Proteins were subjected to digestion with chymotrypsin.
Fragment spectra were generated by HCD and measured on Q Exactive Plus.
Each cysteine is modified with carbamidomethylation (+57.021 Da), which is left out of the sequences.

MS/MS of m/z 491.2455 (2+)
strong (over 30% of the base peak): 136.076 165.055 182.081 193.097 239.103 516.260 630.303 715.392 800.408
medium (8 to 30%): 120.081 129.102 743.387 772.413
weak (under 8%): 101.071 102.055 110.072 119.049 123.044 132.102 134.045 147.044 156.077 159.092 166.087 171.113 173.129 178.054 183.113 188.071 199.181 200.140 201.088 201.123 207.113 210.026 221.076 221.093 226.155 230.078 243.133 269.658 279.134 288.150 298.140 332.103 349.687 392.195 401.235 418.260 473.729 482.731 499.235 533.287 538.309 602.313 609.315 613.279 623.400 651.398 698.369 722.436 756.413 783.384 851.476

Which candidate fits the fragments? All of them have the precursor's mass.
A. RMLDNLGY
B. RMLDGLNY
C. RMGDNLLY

Best fit: A

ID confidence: very high
Identified fragments:
- 182.081: y_1 +Y
- 239.103: y_2 +G
- 288.150: b_2 +RM
- 401.235: b_3 +L
- 516.260: b_4 +D
- 630.303: b_5 +N
- 743.387: b_6 +L
- 800.408: b_7 +G
- 221.093: y_2-H2O
- 499.235: b_4-NH3
- 613.279: b_5-NH3
- 783.384: b_7-NH3
- 392.195: b_7-NH3++
- 715.392: a_6
- 772.413: a_7
- 482.731: precursor-NH3++
- 171.113: int. LG
- 230.078: int. DN
- 136.076: immonium Y